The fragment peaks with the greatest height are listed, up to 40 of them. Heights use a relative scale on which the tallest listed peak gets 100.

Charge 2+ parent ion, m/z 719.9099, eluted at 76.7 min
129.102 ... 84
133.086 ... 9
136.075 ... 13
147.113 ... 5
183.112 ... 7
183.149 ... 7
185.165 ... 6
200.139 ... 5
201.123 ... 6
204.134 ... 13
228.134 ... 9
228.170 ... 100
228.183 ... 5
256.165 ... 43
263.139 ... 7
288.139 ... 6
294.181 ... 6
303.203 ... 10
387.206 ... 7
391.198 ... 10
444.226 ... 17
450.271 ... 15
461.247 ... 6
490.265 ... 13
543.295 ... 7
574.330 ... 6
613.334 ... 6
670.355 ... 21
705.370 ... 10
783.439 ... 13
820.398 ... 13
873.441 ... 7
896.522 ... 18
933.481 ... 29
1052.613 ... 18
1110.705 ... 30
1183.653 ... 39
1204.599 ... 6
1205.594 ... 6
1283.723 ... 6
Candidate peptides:
1) (+57.02)-VVMGVILGYFVGK	70%
Observed mass: 1437.805 Da
Fragment matches: {"y1": 147.113, "y2": 204.134, "y3": 303.203, "y4": 450.271, "y5": 613.334, "y6": 670.355, "y7": 783.439, "y8": 896.522, "y10": 1052.613, "y11": 1183.653, "b2": 256.165, "b3": 387.206, "b4": 444.226, "b5": 543.295, "a1": 129.102, "a2": 228.170, "int(VMG)": 288.139, "Imm-Y": 136.075}

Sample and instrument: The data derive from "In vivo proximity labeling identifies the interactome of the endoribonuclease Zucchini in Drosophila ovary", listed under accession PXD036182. This one is from Drosophila melanogaster. Recorded for this sample: material: ovary; extract: streptavidin-enriched biotinylated peptides. For digestion, trypsin was used. Instrument: Orbitrap Eclipse; fragmentation: HCD.